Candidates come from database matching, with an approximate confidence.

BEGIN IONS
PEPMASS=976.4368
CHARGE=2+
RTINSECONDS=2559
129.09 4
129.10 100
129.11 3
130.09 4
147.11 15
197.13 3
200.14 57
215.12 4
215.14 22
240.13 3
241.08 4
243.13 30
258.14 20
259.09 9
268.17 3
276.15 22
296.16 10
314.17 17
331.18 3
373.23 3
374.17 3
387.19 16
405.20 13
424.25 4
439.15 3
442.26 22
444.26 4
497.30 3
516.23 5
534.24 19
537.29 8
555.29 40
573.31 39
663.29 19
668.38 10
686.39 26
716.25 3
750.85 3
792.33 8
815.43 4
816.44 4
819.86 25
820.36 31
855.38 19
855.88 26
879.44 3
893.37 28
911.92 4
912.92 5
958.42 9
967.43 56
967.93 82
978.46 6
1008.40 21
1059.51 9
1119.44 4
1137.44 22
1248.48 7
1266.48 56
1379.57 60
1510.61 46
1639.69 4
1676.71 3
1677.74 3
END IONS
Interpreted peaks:
  129.10 y1-H2O
  130.09 y1-NH3
  147.11 y1
  200.14 int(AK)
  215.14 a2
  241.08 int(EE-H2O)
  243.13 b2
  258.14 y2-H2O
  259.09 int(EE)
  276.15 y2
  296.16 b3-H2O
  314.17 b3
  331.18 int(AKM)
  373.23 int(KMI)
  374.17 int(MIE)
  387.19 y3-H2O
  405.20 y3
  424.25 b4-H2O
  442.26 b4
  444.26 int(LAKM)
  516.23 y4-H2O
  534.24 y4
  555.29 b5-H2O
  573.31 b5
  663.29 y5
  668.38 b6-H2O
  686.39 b6
  792.33 y6
  815.43 b7
  819.86 y13 2+
  820.36 y13 2+ isotope
  855.38 y14 2+
  893.37 y7
  911.92 y15 2+
  967.43 prec-H2O 2+
  967.93 prec-NH3 2+
  1008.40 y8
  1059.51 b9
  1119.44 y9-H2O
  1137.44 y9
  1248.48 y10-H2O
  1266.48 y10
  1379.57 y11
  1510.61 y12
  1676.71 b14
ID: ELAKMIEEDTEEEEEK, almost certain, 99%
Mods: none
Calculated monoisotopic mass: 1950.8616 Da
Precursor mass error: -1.3 ppm
Share of listed intensity explained: 91%
Bond coverage: 15 of 15
Precursor neutral mass: 1950.859 Da
Order not fixed by the main ion series: none

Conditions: Sample: Homo sapiens. The proteins underwent trypsin digestion. Tandem mass spectra were obtained by HCD.